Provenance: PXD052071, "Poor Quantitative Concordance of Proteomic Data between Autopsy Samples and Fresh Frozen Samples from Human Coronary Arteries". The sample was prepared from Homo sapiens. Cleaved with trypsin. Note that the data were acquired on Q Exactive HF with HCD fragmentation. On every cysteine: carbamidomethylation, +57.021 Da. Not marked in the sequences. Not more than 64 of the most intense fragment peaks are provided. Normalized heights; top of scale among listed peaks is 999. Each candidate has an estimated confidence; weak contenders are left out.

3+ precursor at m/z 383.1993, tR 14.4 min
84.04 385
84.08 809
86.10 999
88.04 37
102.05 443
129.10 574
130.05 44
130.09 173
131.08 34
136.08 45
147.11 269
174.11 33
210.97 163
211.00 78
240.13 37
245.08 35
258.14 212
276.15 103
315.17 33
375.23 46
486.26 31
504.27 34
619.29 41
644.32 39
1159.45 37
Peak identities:
ion	m/z
Imm-E-H2O	84.04
Imm-K-NH3	84.08
Imm-L/I	86.10
Imm-D	88.04
Imm-E	102.05
y(1)-H2O	129.10
y(1)-NH3	130.09
y(1)	147.11
b(5)²⁺	258.14
y(2)	276.15
y(4)-H2O	486.26
y(4)	504.27
b(6)	644.32
Potential peptides:
- KTLDGELDEK [90%]
- LKGTEDEVEK [5%]
Different peptides fit this precursor.
Modified residues: none
Elemental formula: C48H82N12O20
Precursor mass error: -0.7 ppm
Matched intensity: 87%
Backbone bonds with an ion: 4 of 9
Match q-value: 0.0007
Species: Homo sapiens
Neutral mass: 1146.576 Da
Residues whose order the peaks leave open: K1-G5, L7-D8